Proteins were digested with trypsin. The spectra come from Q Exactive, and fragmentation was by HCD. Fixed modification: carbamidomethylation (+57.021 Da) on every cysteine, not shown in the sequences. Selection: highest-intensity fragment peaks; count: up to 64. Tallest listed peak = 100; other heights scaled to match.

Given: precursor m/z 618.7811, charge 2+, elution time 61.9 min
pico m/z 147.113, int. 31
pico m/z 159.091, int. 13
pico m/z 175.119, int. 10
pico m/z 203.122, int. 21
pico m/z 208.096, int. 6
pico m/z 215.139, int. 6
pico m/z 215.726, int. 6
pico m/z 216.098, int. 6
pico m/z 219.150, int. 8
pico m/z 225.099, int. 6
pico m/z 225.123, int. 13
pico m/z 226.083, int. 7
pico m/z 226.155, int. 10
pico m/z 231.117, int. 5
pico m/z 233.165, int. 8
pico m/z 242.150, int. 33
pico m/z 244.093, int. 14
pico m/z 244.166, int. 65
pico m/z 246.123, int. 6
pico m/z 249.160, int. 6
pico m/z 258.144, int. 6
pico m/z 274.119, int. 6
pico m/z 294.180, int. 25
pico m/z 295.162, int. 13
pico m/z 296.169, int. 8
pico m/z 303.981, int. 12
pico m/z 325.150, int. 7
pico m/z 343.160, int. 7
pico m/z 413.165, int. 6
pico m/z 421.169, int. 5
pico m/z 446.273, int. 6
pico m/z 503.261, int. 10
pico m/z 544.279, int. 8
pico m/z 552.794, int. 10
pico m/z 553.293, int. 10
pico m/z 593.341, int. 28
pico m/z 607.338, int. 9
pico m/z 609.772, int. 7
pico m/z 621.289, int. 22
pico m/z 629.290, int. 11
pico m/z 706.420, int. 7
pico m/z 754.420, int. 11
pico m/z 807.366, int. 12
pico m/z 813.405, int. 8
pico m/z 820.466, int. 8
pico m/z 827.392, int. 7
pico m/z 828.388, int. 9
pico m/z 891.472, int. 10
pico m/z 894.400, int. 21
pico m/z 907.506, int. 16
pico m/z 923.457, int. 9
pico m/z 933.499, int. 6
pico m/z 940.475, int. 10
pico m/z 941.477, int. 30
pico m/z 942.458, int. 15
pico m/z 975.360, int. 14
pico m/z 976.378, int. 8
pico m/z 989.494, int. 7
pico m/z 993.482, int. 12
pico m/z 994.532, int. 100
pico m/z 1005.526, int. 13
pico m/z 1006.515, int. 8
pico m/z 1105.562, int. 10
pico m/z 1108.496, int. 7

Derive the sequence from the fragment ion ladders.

Precursor m/z = 618.7811, charge = 2+, neutral mass = 1235.548 Da.

y-ion series, C-terminus onward, starting at 19.018 (water plus a proton):
y1 147.113: +128.095 = K
y2 244.166: +97.053 = P
y? 621.289: +377.123 = an unresolved gap
y? 807.366: +186.077 = W
y? 894.400: +87.034 = S
y? 1108.496: +214.096 = a gap that fits D + V (order open)
Last y ion to MH+: 128.06 = Q

Start at 1.007 (a proton) and follow the b series from the N-terminus:
b2 244.093: +243.086 = a gap that fits D + Q, or E + N, or G + W (order open)
b3 343.160: +99.067 = V

From b 244.093, y 1108.496 and the neutral mass: 115.03 = D

What the steps support is QDVSW[377.123 Da]PK; they leave the rest open.

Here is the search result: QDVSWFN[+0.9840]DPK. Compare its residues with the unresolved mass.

Gap 377.123 -> FN[+0.9840]D (377.122)
Whole peptide: calculated 1235.546 Da, measured 1235.548.

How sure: very likely, 95%
Fragment matches: y2 = 244.166 | y1 = 147.113 | y5 = 621.289 | y7 = 894.400 | b2 = 244.093 | imm W = 159.091 | y6 = 807.366 | y2-H2O = 226.155 | b3 = 343.160 | parent-H2O²⁺ = 609.772 | b3-H2O = 325.150 | b2-H2O = 226.083 | y9 = 1108.496 | b4-NH3 = 413.165 | a2 = 216.098